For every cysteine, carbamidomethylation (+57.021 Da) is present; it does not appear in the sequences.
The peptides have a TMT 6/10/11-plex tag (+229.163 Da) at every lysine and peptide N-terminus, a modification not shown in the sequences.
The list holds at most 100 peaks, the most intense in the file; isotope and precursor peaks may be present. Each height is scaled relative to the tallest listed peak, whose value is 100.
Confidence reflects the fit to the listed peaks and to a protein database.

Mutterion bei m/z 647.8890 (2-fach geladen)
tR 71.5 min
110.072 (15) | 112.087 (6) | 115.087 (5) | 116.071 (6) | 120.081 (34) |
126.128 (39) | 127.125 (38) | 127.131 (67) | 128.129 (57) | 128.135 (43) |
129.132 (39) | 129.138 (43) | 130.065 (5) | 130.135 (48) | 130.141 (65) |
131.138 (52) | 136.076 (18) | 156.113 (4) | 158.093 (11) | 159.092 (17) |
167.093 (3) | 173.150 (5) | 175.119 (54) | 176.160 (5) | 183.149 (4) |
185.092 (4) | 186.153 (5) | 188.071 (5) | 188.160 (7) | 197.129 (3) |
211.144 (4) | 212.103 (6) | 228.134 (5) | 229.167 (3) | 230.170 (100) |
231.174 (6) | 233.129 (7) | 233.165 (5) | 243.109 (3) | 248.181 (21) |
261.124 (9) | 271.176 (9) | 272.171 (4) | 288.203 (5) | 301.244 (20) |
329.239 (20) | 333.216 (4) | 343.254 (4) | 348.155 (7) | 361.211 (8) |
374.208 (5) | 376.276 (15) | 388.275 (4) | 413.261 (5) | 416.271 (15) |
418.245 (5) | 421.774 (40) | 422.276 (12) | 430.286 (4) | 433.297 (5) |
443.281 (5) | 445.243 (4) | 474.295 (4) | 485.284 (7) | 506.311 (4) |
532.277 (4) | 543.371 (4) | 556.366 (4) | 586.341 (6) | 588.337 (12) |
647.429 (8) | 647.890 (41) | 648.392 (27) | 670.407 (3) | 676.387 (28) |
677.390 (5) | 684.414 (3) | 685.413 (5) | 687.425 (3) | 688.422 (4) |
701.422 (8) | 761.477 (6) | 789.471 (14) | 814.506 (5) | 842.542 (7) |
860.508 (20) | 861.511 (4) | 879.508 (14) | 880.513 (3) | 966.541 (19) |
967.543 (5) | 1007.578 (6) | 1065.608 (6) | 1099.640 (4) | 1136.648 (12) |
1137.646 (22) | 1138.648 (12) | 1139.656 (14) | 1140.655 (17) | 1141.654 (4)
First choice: VSPYIAFLR (confidence 99%)
Molecular formula: C60[13C]4H100N13[15N]O14
Precursor error: -1.0 ppm
Matched intensity: 70%
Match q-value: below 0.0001
Assignments: y1 (175.119); y2 (288.203); y4 (506.311); y7 (879.508); y8 (966.541); b1 (329.239); b2 (416.271); b4 (676.387); b5 (789.471); b6 (860.508); b7 (1007.578); y1-NH3 (158.093); y2-NH3 (271.176); y3-NH3 (418.245); a1 (301.244); a2 (388.275); a4 (648.392); a5 (761.477); precursor²⁺ (647.890); internal-SPY (348.155); internal-PYI (374.208); internal-PYIA (445.243); immonium R-NH3 (112.087); immonium F (120.081); immonium Y (136.076); tag ion (230.170); tag reporter (126.128); tag reporter (127.125); tag reporter (127.131); tag reporter (128.129); tag reporter (128.135); tag reporter (129.132); tag reporter (129.138); tag reporter (130.135); tag reporter (130.141); tag reporter (131.138); tag ion+i (231.174); b4+i (677.390); b6+i (861.511); y7+i (880.513); y8+i (967.543)

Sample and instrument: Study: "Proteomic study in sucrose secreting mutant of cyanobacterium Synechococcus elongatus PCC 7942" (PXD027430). Species sampled: Synechococcus elongatus PCC 7942 = FACHB-805. Proteomic analysis of a Synechococcus elongatus PCC 7942 strain engineered for inducible sucrose secretion, to see how sucrose export changes the proteome. Samples were TMT-labelled and pooled, so the single run holds several conditions mixed together. The peptides result from digestion with trypsin. Mass spectrometer: Q Exactive HF.